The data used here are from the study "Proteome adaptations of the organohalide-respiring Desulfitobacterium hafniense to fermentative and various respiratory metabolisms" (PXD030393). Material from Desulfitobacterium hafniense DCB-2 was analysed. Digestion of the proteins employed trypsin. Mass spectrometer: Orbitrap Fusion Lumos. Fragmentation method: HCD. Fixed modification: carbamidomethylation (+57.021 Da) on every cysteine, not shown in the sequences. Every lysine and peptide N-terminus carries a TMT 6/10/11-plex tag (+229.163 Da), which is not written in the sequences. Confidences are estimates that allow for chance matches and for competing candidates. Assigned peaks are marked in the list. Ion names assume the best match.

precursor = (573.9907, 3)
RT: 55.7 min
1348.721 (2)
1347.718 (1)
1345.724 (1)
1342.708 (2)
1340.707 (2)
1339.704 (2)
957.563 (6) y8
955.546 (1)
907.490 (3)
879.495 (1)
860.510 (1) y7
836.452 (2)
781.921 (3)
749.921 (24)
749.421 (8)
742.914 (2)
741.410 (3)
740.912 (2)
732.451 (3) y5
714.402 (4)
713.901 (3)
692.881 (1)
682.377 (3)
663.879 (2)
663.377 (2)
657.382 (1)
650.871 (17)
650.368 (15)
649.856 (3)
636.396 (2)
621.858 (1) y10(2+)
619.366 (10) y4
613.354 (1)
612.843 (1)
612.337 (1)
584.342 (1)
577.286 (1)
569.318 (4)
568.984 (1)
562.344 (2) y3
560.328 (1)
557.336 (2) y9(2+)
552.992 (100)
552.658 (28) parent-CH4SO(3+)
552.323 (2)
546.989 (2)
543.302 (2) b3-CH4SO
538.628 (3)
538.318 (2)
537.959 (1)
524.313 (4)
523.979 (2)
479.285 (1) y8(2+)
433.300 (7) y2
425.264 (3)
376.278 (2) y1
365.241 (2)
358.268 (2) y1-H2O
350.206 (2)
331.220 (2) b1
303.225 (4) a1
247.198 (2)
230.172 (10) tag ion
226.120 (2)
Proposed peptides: {"TM[+15.9949]ERPGALGEGK": "90%"}
Mods: oxidation on M2
Intensity explained: 25%
From protein: DNA-directed RNA polymerase subunit beta' (rpoC, Q250N9)
Organism: Desulfitobacterium hafniense